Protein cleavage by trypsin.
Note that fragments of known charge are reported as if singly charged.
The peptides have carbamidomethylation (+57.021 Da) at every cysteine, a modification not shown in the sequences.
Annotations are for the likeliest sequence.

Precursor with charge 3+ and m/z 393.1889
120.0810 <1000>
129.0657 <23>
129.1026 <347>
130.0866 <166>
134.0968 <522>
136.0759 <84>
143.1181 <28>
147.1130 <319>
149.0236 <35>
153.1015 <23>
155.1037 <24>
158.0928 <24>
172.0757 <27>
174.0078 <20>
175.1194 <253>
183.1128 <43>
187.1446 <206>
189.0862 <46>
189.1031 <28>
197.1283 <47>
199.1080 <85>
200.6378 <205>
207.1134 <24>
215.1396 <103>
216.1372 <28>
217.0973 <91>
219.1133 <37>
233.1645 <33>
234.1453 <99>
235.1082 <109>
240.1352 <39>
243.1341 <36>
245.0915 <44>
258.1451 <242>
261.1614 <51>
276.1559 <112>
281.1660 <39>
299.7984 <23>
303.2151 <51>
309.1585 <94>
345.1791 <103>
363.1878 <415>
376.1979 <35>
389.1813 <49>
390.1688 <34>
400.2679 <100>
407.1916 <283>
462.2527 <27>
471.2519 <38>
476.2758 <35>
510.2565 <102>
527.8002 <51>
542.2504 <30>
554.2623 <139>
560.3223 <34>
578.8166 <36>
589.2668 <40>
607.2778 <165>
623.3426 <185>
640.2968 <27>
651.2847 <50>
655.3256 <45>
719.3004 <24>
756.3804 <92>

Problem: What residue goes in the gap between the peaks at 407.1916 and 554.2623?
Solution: The gap is 147.0707, which matches phenylalanine (F), residue mass 147.0684.

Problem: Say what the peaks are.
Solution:
Imm-F	120.08
y1-H2O	129.10
y1-NH3	130.09
Imm-Y	136.08
y1	147.11
internal FS-CO	207.11
internal FS-H2O	217.10
internal FS	235.11
y2-H2O	258.15
y2	276.16
y3-H2O	345.18
y3	363.19
b3-H2O	389.18
b3-NH3	390.17
b3	407.19
y4	510.26
b4	554.26
y5-NH3	607.28
b5-NH3	651.28

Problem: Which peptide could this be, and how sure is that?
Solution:
1. KYDFNFSEK (0.99)

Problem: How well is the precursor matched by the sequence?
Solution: Theoretical m/z 393.1890; mass error -0.2 ppm.

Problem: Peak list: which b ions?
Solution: b3 and b4.

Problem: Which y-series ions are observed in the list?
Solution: y1, y2, y3 and y4.

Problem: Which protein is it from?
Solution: tRNA-dihydrouridine(47) synthase [NAD(P)(+)] (LOC113501001, A0A7E5WAS4, Trichoplusia ni), residues 185 to 193.